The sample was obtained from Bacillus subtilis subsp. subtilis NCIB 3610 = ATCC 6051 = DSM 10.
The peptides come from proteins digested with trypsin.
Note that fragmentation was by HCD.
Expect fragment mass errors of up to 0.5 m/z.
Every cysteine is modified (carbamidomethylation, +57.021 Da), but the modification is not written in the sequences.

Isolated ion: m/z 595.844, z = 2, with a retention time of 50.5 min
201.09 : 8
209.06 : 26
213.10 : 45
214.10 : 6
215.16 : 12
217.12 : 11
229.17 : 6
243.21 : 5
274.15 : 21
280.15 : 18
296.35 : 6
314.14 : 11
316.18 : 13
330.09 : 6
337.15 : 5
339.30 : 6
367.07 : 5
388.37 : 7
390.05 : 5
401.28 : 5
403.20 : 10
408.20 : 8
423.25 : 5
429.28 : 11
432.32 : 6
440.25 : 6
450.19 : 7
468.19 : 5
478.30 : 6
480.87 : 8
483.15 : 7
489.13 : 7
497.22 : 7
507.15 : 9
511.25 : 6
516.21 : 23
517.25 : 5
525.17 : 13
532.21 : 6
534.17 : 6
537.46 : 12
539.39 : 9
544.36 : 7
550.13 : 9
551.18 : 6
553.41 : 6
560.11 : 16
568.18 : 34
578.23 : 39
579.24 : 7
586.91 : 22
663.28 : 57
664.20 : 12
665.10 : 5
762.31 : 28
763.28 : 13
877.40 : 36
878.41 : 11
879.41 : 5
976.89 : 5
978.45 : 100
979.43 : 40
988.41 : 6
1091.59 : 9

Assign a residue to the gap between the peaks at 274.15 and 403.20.
The step is 129.05; glutamate (E) has residue mass 129.04 and matches it.

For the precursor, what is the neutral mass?
1189.673 Da, which is the difference m/z − 1.00728 multiplied by 2.

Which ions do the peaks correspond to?
274.15 (y2+ +VR) | 403.20 (y3+ +E) | 516.21 (y4+ +L) | 663.28 (y5+ +F) | 762.31 (y6+ +V) | 877.40 (y7+ +D) | 978.45 (y8+ +T) | 1091.59 (y9+ +L) | 213.10 (b2+ +VL) | 314.14 (b3+ +T) | 429.28 (b4+ +D) | 480.87 (y8-H2O++) | 537.46 (y9-H2O++) | 511.25 (b5-NH3+) | 401.28 (a4+) | 586.91 (precursor-H2O++) | 517.25 (y4+ isotope) | 664.20 (y5+ isotope) | 763.28 (y6+ isotope) | 878.41 (y7+ isotope) | 979.43 (y8+ isotope)

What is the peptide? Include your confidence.
VLTDVFLEVR - confident

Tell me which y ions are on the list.
y2, y3, y4, y5, y6, y7, y8 and y9.

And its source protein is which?
Uncharacterized ABC transporter ATP-binding protein YthP (ythP, O34977), residues 20 to 29.